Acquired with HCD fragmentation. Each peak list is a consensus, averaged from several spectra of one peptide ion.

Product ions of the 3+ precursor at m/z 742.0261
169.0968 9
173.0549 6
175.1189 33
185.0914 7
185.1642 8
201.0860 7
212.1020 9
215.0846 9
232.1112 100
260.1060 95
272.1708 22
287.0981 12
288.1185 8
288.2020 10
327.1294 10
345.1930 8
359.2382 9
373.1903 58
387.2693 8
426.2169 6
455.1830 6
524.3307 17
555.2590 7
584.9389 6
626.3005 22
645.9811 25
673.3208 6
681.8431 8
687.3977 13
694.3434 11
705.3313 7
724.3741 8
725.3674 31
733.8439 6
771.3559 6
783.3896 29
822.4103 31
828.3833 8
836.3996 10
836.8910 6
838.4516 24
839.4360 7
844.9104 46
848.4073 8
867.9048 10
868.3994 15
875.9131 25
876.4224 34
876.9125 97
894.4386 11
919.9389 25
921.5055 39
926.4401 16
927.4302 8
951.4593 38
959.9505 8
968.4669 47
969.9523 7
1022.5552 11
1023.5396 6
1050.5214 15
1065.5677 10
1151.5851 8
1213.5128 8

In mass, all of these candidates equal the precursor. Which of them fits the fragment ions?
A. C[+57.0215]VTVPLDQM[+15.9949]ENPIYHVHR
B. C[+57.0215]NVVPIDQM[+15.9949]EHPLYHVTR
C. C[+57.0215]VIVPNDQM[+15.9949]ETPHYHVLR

C[+57.0215]VIVPNDQM[+15.9949]ETPHYHVLR, choice C.

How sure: very high, 99%
Ions assigned: y(1) at 175.1189 | y(2) at 288.2020 | y(3) at 387.2693 | y(4) at 524.3307 | y(5) at 687.3977 | y(7) at 921.5055 | y(8) at 1022.5552 | y(9) at 1151.5851 | y(12)(2+) at 771.3559 | y(13)(2+) at 828.3833 | y(14)(2+) at 876.9125 | b(2) at 260.1060 | b(3) at 373.1903 | b(8) at 926.4401 | y(11)-17(2+) at 705.3313 | y(14)-64(2+) at 844.9104 | y(14)-18(2+) at 867.9048 | y(14)-17(2+) at 868.3994 | a(2) at 232.1112 | a(3) at 345.1930 | internal PN at 212.1020 | internal PND at 327.1294 | internal PNDQ at 455.1830 | b(8) 13C at 927.4302